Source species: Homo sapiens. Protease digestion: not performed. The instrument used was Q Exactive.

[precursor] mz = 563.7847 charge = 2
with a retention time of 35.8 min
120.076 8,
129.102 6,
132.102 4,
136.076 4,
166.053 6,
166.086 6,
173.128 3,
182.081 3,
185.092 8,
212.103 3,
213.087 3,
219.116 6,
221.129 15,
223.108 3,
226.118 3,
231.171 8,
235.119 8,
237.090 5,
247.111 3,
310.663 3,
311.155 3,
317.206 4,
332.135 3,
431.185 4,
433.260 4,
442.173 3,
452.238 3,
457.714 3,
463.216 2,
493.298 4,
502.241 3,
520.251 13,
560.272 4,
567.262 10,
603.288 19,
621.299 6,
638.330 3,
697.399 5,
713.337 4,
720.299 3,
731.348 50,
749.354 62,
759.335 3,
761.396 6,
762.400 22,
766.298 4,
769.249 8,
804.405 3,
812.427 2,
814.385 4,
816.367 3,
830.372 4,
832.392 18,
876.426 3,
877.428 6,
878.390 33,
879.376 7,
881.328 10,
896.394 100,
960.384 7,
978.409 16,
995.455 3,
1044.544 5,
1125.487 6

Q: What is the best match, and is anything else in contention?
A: HPDVATQM[Oxidation]VL
Certainty: confident, 99%

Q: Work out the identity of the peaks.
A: y1+ at 132.102 | y2+ at 231.171 | b2+ at 235.119 | b5+ at 520.251 | b6+ at 621.299 | b6++ at 311.155 | b7+ at 749.354 | b8+ at 896.394 | b9+ at 995.455 | b3-H2O+ at 332.135 | b5-H2O+ at 502.241 | b6-H2O+ at 603.288 | b7-H2O+ at 731.348 | b8-CH4SO+ at 832.392 | b8-H2O+ at 878.390 | PD-CO internal at 185.092 | PD internal at 213.087 | M[Oxidation]V-CO internal at 219.116 | M[Oxidation]V internal at 247.111

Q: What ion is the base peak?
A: m/z 896.394, ion b8+, the first 8 residues (HPDVATQM), charge 1+.